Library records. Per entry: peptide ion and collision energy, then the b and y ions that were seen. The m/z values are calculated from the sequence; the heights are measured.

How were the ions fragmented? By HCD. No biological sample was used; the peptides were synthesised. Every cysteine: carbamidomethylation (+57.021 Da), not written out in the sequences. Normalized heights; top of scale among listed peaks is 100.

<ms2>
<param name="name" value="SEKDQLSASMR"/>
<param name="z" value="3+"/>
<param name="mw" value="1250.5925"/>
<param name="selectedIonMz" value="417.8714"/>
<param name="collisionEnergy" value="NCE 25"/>
<mz>551.261 464.229 393.191 588.262 175.119 518.266 217.082 294.635 701.346 394.693 306.159 276.134 460.204 664.345 351.177 582.788 232.618 345.177 907.430 173.092 197.099 788.378 332.676 792.403</mz>
<intensity>100.00 63.77 45.65 42.02 29.91 18.32 9.75 7.46 7.14 7.04 6.73 4.79 4.73 3.78 3.70 3.60 2.76 1.68 1.33 1.21 1.03 1.01 0.60 0.47</intensity>
<annotation>"y5" "y4" "y3" "b5" "y1" "y9^2" "b2" "b5^2" "b6" "b7^2" "y2" "y5^2" "b4" "y6" "b6^2" "y10^2" "y4^2" "b3" "y8" "b3^2" "y3^2" "b7" "y6^2" "y7"</annotation>
</ms2>

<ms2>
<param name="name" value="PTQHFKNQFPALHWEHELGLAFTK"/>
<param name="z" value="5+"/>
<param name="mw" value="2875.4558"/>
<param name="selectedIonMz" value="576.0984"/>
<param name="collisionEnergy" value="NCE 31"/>
<mz>636.372 466.266 147.113 874.960 734.373 248.160 395.229 749.456 564.783 766.712 666.996 551.291 583.642 648.828 665.843 710.010 199.108 621.309 464.225 491.249 611.294 508.282 579.350 705.370 790.915 370.198 489.917 878.498 931.460 327.166 739.389 826.433 805.087 613.309 516.269 773.899 1015.557 578.295 427.219 572.803 804.406 1330.679 409.209 632.665 375.231 713.365 527.612 232.616 432.888</mz>
<intensity>100.00 55.47 39.77 39.40 36.55 34.86 30.54 30.44 26.83 26.17 24.56 22.63 22.36 22.01 21.22 20.34 19.78 16.65 16.11 15.62 15.37 15.31 15.25 13.70 11.28 10.90 10.84 10.17 9.89 9.61 9.07 9.01 8.50 8.42 8.25 8.11 7.87 7.11 7.09 6.96 6.67 6.40 4.91 4.63 4.23 3.97 3.63 2.91 2.42</intensity>
<annotation>"y6" "y4" "y1" "y15^2" "y12^2" "y2" "y3" "y7" "b9^2" "b19^3" "b16^3" "y14^3" "y15^3" "b11^2" "y11^2" "b17^3" "b2" "b15^3" "b4" "b8^2" "b5" "y9^2" "y5" "b12^2" "y13^2" "b6^2" "y12^3" "y8" "b15^2" "b3" "b6" "y14^2" "y20^3" "b10^2" "b13^3" "b13^2" "y9" "b14^3" "b7^2" "y10^2" "b20^3" "y11" "b10^3" "y16^3" "y7^2" "y18^3" "y13^3" "b4^2" "b11^3"</annotation>
</ms2>

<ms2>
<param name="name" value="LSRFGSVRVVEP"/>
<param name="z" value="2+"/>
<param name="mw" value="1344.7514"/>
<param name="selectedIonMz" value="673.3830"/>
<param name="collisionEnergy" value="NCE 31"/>
<mz>615.851 116.071 989.541 452.262 357.224 573.325 842.473 551.330 616.841</mz>
<intensity>100.00 35.33 18.52 14.11 13.33 11.80 11.54 7.79 4.85</intensity>
<annotation>"b11^2" "y1" "y9" "b8^2" "b3" "y10^2" "y8" "b10^2" "y11^2"</annotation>
</ms2>